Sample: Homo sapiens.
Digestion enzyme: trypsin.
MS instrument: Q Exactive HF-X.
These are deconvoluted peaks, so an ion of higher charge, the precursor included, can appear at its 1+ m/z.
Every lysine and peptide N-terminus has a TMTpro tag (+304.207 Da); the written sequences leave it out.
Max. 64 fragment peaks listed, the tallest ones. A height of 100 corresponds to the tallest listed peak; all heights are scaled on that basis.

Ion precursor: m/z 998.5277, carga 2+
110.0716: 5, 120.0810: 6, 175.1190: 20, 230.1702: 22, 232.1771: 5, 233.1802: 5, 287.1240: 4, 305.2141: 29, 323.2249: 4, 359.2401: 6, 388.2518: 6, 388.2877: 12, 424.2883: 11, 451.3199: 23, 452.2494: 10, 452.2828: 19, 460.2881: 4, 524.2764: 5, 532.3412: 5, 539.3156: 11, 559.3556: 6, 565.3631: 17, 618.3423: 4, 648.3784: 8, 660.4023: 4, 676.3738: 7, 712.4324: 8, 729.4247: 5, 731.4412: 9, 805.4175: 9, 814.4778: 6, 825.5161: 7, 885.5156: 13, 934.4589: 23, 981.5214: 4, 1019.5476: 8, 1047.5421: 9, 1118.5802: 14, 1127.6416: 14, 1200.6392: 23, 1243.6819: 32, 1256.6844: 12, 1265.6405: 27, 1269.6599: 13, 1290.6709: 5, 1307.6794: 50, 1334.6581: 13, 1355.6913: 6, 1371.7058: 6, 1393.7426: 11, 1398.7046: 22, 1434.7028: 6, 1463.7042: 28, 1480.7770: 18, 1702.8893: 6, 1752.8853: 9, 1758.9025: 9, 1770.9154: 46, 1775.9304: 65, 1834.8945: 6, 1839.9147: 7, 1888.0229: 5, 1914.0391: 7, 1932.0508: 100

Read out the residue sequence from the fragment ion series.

The neutral mass of the precursor (m/z 998.5277, 2+) is 1995.041 Da.

Starting from water plus a proton (19.018), the y series reads from the C-terminus:
y1 175.1190: +156.1012 = R
y3 359.2401: +184.1211 = a gap that may be A + L/I (this step gives no order)
y4 460.2881: +101.0480 = T
y5 559.3556: +99.0675 = V
y6 660.4023: +101.0467 = T
y7 731.4412: +71.0389 = A
Whole peptide (MH+) minus the last y ion: 1264.61 = a stretch of undetermined residues

Beginning at a proton (1.007), read the b ions from the N-terminus:
b1 452.2828: +451.2755 = F with the terminal +304.21
b2 539.3156: +87.0328 = S
b3 676.3738: +137.0582 = H
b4 805.4175: +129.0437 = E
b5 934.4589: +129.0414 = E
b6 1047.5421: +113.0832 = L/I
b7 1118.5802: +71.0381 = A

Across the two ladders, b 1118.5802 to the complement of y 731.4412: 147.03 = M(+15.99)

What the steps support is FSHEELAM(+15.99)ATVT[184.1211]R; they leave the rest open. Each L may be isoleucine.

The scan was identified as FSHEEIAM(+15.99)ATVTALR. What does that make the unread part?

184.1211 = AL (calculated 184.121)
The peptide's calculated mass is 1995.042 Da.

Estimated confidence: high
Identified fragments: 175.12 y1, 359.24 y3, 460.29 y4, 559.36 y5, 660.40 y6, 731.44 y7, 452.28 b1, 539.32 b2, 676.37 b3, 805.42 b4, 934.46 b5, 1047.54 b6, 1118.58 b7, 814.48 y8-CH4SO, 885.52 y9-CH4SO, 1127.64 y11-CH4SO, 1256.68 y12-CH4SO, 1393.74 y13-CH4SO, 1480.78 y14-CH4SO, 424.29 a1, 648.38 a3, 1019.55 a6, 110.07 imm H, 120.08 imm F, 305.21 cleaved tag